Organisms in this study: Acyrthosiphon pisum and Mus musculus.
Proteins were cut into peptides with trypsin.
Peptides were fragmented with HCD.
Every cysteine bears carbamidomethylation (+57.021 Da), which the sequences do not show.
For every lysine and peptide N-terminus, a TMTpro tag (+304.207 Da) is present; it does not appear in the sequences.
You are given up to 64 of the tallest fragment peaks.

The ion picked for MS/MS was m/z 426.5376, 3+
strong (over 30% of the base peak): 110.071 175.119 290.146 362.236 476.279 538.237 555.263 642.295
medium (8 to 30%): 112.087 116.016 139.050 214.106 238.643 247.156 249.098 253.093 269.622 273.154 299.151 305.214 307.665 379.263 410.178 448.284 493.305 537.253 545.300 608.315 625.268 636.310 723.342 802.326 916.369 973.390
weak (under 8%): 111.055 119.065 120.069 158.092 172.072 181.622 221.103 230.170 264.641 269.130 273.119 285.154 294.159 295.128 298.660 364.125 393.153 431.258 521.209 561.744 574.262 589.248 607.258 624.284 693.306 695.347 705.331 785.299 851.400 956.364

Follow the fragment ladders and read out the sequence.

Given a precursor m/z of 426.5376 and a charge of 3+, the neutral mass equals 1276.591 Da.

y-ion ladder, read starting at the C-terminus, from H2O plus a proton (19.018):
y1 175.119: +156.101 = R
y2 290.146: +115.027 = D
y4 555.263: +265.117 = perhaps H + Q (order unknown)
y5 642.295: +87.032 = S
y6 802.326: +160.031 = C(+57.02)
y7 916.369: +114.043 = N
From the last y ion to the whole peptide (MH+): 361.23 = G with the terminal +304.21

b ions read from the N-terminal end; the starting point is a proton (1.007):
b1 362.236: +361.229 = G with the terminal +304.21
b2 476.279: +114.043 = N
b3 636.310: +160.031 = C(+57.02)
b4 723.342: +87.032 = S
b5 851.400: +128.058 = Q
From the end of the b ladder to the whole peptide (MH+, less water): 408.19 = an open gap

b 851.400 plus y 290.146 differs from the neutral mass plus two protons by 137.06 = H

Answer: the peptide is GNCSQHDR, with calculated mass 1276.590 Da.

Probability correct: 0.99
Labelled peaks: {"immonium H": 110.071, "immonium R-NH3": 112.087, "y1-NH3": 158.092, "y1": 175.119, "y3 2+": 214.106, "int. HD": 253.093, "y4-H2O 2+": 269.130, "y4-NH3 2+": 269.622, "y2-NH3": 273.119, "y2": 290.146, "intact tag": 305.214, "b1": 362.236, "y6-NH3 2+": 393.153, "y3-NH3": 410.178, "a2": 448.284, "b2": 476.279, "y4-H2O": 537.253, "y4-NH3": 538.237, "y4": 555.263, "a3": 608.315, "y5-H2O": 624.284, "y5-NH3": 625.268, "b3": 636.310, "y5": 642.295, "a4": 695.347, "b4-H2O": 705.331, "b4": 723.342, "y6-NH3": 785.299, "y6": 802.326, "b5": 851.400, "y7": 916.369}